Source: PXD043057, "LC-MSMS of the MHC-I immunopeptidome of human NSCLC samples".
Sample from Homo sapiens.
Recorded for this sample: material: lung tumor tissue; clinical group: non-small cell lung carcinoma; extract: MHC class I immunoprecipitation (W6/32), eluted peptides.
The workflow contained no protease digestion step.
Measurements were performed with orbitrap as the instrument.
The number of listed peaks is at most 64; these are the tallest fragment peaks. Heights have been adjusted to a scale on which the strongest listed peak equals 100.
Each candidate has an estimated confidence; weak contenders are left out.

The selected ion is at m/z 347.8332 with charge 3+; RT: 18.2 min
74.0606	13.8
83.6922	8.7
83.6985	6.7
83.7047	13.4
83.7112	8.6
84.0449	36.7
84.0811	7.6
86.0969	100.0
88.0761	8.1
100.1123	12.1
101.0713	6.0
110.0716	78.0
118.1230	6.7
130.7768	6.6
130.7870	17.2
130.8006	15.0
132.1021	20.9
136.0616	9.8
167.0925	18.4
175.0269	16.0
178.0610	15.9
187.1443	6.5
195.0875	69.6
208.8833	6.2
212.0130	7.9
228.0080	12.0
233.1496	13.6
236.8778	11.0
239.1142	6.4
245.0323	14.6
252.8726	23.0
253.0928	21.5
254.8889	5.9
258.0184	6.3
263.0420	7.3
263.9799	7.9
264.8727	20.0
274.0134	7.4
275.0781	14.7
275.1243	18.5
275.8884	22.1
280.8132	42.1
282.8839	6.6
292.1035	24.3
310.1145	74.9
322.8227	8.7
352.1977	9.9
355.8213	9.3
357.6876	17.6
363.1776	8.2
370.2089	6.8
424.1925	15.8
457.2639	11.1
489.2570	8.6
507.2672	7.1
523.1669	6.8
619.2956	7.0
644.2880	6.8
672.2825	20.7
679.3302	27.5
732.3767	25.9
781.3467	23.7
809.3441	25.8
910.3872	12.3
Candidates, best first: {"GHDPQHHTI": "secure"}
Calculated mass: 1040.4788 Da
Precursor error: -1.0 ppm
Intensity explained: 59%
Backbone bonds with an ion: 6 of 8
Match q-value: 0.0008
Precursor neutral mass: 1040.478 Da
Residues whose order the peaks leave open: G1-H2, P4-Q5
Peak labels:
  86.0969 immonium L/I
  110.0716 immonium H
  310.1145 b3
  195.0875 b2
  84.0449 immonium Q-17
  732.3767 y6
  809.3441 b7
  292.1035 b3-18
  781.3467 a7
  253.0928 HD internal
  132.1021 y1
  672.2825 b6
  275.1243 HH internal
  167.0925 a2
  357.6876 y6-18^2
  74.0606 immonium T
  233.1496 y2
  910.3872 b8
  352.1977 y3-18
  489.2570 y4-18
  363.1776 PQH internal
  507.2672 y4
  644.2880 a6
  370.2089 y3
  239.1142 HT internal
  101.0713 immonium Q